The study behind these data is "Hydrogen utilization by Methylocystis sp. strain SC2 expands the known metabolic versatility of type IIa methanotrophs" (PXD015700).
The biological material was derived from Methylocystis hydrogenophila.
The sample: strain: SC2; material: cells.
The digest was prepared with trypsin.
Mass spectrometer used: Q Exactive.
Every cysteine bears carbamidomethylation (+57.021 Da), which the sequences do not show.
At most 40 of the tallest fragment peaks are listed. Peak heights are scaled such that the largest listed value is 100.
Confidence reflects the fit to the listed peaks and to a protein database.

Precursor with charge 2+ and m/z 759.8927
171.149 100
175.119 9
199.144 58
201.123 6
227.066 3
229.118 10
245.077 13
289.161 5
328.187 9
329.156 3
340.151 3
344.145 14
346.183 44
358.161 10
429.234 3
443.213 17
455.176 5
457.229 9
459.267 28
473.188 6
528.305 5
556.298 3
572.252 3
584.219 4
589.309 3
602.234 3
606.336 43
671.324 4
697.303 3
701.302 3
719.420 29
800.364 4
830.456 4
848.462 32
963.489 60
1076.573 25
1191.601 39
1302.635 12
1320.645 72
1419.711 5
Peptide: VVEDLDELFIGNR (99%)
Theoretical neutral mass: 1517.7726 Da
Cleavages seen: 12 of 12
Source protein: NADH-quinone oxidoreductase subunit D (nuoD, A0ABX6EFX7)
Measured neutral mass: 1517.771 Da
Order taken from the database: none
Matched peaks: 171.149 [a2] | 175.119 [y1] | 199.144 [b2] | 201.123 [internal VE-CO] | 227.066 [internal ED-H2O] | 229.118 [internal VE] | 245.077 [internal ED] | 289.161 [y2] | 328.187 [b3] | 329.156 [y3-NH3] | 340.151 [internal EDL-H2O] | 344.145 [internal VED] | 346.183 [y3] | 358.161 [internal EDL] | 443.213 [b4] | 457.229 [internal VEDL] | 459.267 [y4] | 473.188 [internal EDLD] | 528.305 [a5] | 556.298 [b5] | 589.309 [y5-NH3] | 606.336 [y5] | 671.324 [b6] | 719.420 [y6] | 800.364 [b7] | 830.456 [y7-H2O] | 848.462 [y7] | 963.489 [y8] | 1076.573 [y9] | 1191.601 [y10] | 1302.635 [y11-H2O] | 1320.645 [y11] | 1419.711 [y12]